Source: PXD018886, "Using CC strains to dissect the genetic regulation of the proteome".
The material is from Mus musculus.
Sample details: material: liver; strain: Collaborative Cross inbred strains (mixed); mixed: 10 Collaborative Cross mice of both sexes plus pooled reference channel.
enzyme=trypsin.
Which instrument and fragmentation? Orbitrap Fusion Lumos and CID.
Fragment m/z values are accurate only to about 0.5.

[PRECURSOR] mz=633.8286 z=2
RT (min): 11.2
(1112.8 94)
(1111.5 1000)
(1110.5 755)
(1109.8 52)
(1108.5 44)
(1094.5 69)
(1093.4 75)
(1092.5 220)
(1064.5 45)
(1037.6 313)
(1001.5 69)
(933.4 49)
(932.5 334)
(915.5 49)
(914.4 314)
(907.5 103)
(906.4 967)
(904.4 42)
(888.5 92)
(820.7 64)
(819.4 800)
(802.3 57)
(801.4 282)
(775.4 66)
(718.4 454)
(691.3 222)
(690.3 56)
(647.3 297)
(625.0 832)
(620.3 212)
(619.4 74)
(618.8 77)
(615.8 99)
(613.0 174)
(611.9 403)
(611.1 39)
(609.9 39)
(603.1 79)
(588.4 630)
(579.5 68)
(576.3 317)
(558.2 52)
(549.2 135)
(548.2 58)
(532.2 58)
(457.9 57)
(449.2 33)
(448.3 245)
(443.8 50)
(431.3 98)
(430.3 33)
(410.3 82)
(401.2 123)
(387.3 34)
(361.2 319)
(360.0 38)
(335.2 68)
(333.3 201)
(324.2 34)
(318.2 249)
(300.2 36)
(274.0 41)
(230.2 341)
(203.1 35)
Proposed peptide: [TMT6plex]-MSQAATIC[Carbamidomethyl]R
Certainty: firm
Modifications: a TMT 6/10/11-plex tag on the N-terminus and carbamidomethylation on C8; Mass error: +0.3 ppm; Intensity explained: 57%; Bond coverage: 7 of 8; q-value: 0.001; Species: Mus musculus; Precursor neutral mass: 1265.643 Da; Specificity: one end was not made by the enzyme; Order taken from the database: T6-I7
Marked peaks:
(1112.8 94) ?
(1111.5 1000) ?
(1110.5 755) ?
(1109.8 52) ?
(1108.5 44) ?
(1094.5 69) ?
(1093.4 75) b8 isotope
(1092.5 220) b8
(1064.5 45) a8
(1037.6 313) ?
(1001.5 69) ?
(933.4 49) b7 isotope
(932.5 334) b7
(915.5 49) ?
(914.4 314) b7-H2O
(907.5 103) y8 isotope
(906.4 967) y8
(904.4 42) ?
(888.5 92) ?
(820.7 64) ?
(819.4 800) y7
(802.3 57) ?
(801.4 282) b6-H2O or y7-H2O
(775.4 66) ?
(718.4 454) b5
(691.3 222) y6
(690.3 56) ?
(647.3 297) b4
(625.0 832) precursor-H2O++
(620.3 212) y5
(619.4 74) a4
(618.8 77) ?
(615.8 99) ?
(613.0 174) ?
(611.9 403) ?
(611.1 39) ?
(609.9 39) ?
(603.1 79) ?
(588.4 630) ?
(579.5 68) ?
(576.3 317) b3
(558.2 52) b3-H2O
(549.2 135) y4
(548.2 58) ?
(532.2 58) y4-NH3
(457.9 57) ?
(449.2 33) ?
(448.3 245) y3 or b2
(443.8 50) ?
(431.3 98) ?
(430.3 33) ?
(410.3 82) y7++
(401.2 123) y7-H2O++
(387.3 34) ?
(361.2 319) b1
(360.0 38) ?
(335.2 68) y2
(333.3 201) a1
(324.2 34) ?
(318.2 249) y2-NH3
(300.2 36) ?
(274.0 41) ?
(230.2 341) ?
(203.1 35) ?